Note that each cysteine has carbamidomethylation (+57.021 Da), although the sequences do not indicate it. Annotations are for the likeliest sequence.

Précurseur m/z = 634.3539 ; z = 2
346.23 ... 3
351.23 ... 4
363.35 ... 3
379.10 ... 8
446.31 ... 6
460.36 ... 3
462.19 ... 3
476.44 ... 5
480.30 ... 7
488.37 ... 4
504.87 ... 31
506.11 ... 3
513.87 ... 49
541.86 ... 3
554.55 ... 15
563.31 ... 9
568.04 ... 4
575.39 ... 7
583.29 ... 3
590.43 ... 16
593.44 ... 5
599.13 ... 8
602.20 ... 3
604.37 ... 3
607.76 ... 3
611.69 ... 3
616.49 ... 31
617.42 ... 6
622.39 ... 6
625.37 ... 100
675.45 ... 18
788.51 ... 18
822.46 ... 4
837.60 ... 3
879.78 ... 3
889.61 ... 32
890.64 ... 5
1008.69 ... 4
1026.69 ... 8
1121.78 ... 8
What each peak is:
mz,ion
351.23,a4+
446.31,y4+
480.30,b5+
504.87,y9-H2O++
513.87,y9++
554.55,y10-H2O++
563.31,y10++
575.39,b6-H2O+
593.44,b6+
625.37,precursor-H2O++
675.45,y6+
788.51,y7+
822.46,b8+
889.61,y8+
890.64,y8+ M+1
1008.69,y9-H2O+
1026.69,y9+
1121.78,b11+
Peptide call: AAVHTITQGLEK - high
Chemical formula: C55H94N16O18
Precursor error: +0.0 ppm
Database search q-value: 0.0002
Taxon: Staphylococcus aureus
Measured neutral mass: 1266.693 Da
Order taken from the database: T7-Q8, G9-E11

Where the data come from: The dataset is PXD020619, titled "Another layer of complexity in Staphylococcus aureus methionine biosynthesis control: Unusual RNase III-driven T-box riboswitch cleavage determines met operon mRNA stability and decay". Sample source (organism): Staphylococcus aureus subsp. aureus str. Newman. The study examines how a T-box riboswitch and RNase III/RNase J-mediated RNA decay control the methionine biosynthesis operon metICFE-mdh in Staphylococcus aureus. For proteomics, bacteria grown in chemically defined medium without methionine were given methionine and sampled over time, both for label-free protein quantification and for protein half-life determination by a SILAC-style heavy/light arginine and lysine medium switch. The proteins underwent trypsin digestion. The data were collected using CID fragmentation. MS2 resolution: low (0.5 m/z tolerance).